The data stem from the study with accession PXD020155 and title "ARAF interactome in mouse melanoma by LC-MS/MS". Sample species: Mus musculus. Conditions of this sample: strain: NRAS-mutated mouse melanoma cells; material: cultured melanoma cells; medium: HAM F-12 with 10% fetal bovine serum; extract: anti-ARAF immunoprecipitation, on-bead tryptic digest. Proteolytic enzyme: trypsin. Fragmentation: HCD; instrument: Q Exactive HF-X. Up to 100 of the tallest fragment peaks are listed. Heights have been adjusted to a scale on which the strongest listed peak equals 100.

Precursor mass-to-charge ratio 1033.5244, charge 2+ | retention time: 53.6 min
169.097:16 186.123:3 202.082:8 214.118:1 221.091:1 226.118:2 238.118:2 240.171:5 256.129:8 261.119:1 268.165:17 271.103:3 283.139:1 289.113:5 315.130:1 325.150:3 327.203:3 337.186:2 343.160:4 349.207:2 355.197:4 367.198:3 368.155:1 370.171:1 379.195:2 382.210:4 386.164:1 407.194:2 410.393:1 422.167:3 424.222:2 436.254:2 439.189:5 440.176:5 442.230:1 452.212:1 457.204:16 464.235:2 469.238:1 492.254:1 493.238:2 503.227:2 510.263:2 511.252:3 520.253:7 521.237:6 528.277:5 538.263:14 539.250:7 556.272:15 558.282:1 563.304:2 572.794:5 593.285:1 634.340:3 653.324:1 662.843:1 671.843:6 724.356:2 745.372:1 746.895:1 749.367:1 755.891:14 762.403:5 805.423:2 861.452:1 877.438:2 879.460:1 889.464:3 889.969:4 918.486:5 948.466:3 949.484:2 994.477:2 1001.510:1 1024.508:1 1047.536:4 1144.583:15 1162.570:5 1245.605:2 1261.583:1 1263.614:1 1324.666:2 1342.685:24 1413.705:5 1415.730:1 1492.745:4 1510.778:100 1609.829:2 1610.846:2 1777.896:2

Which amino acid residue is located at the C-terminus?
The residue is lysine (K).

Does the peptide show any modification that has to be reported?
Yes, the peptide has deamidation on N18.

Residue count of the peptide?
It has 21 residues.

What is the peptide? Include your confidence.
NSSPAVPAPTPEGVQAVN[Deamidated]TTK
Chance of being right: 99%

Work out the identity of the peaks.
349.207: y3; 464.235: y4; 563.304: y5; 634.340: y6; 762.403: y7; 918.486: y9; 1047.536: y10; 1144.583: y11; 572.794: y11 2+; 1342.685: y13; 671.843: y13 2+; 1413.705: y14; 1510.778: y15; 755.891: y15 2+; 1609.829: y16; 805.423: y16 2+; 889.464: y18 2+; 202.082: b2; 289.113: b3; 386.164: b4; 457.204: b5; 556.272: b6; 653.324: b7; 724.356: b8; 745.372: y7-NH3; 1324.666: y13-H2O; 662.843: y13-H2O 2+; 1492.745: y15-H2O; 746.895: y15-H2O 2+; 271.103: b3-H2O; 368.155: b4-H2O; 439.189: b5-H2O; 440.176: b5-NH3; 538.263: b6-H2O; 539.250: b6-NH3; 1001.510: b11-H2O; 261.119: a3; 528.277: a6; 1024.508: precursor-H2O 2+; 169.097: internal-PA; 238.118: internal-SPA-H2O; 256.129: internal-SPA; 268.165: internal-PAV; 343.160: internal-SSPA; 355.197: internal-SPAV; 367.198: internal-PAPT; 436.254: internal-PAVPA; 511.252: internal-PEGVQ; 889.969: y18 2+ iso1; 1610.846: y16 iso1

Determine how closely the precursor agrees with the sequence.
Theory gives m/z 1033.5237; the error is then +0.7 ppm.

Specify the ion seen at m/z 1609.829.
For m/z 1609.829, the assignment is y16: the last 16 residues (VPAPTPEGVQAVNTTK), charge 1+.